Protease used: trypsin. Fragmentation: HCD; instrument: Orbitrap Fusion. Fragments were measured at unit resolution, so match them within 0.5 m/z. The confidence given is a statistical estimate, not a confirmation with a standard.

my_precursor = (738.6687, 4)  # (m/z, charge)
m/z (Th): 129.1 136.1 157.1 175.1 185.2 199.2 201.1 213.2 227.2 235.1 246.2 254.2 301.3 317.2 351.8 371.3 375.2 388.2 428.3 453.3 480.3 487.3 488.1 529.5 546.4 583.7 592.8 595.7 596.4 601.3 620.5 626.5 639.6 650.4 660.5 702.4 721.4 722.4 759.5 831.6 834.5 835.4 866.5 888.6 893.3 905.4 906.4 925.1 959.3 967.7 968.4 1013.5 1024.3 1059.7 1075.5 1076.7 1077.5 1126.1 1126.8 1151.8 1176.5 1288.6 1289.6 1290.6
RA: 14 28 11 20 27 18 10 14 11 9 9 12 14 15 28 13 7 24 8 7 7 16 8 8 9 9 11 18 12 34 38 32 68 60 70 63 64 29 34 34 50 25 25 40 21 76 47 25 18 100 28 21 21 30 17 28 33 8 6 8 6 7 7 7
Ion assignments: {"175.1": "y1", "246.2": "y2", "317.2": "y3", "388.2": "y4", "487.3": "y5", "650.4": "y6", "721.4": "y7", "834.5": "y8", "905.4": "y9", "453.3": "y9 2+", "1075.5": "y11", "1176.5": "y12", "1290.6": "y13", "596.4": "b5", "546.4": "b10 2+", "660.5": "b12 2+", "759.5": "b14 2+", "831.6": "b16 2+", "888.6": "b17 2+", "592.8": "b17 3+", "626.5": "b18 3+", "967.7": "b19 2+", "1024.3": "b20 2+", "1059.7": "b21 2+", "1151.8": "b23 2+", "371.3": "y4-NH3", "129.1": "a1", "157.1": "y1-H2O or b3 2+", "136.1": "Imm-Y", "722.4": "y7 iso1", "835.4": "y8 iso1", "906.4": "y9 iso1"}
Match: RGVLK[+42.0470]PGVELVEPTSGNTGIALAYVAAAR
Chance of being right: 0.85
Close rivals: none of these (confidence 0.15)
Modifications: trimethylation on K5
Calculated mass: 2950.6604 Da
Error: -5.0 ppm
Matched intensity: 60%
Backbone bonds with an ion: 17 of 28
Order taken from the database: R1-K5, P6-L10, V11-E12, P13-T14, S15-G16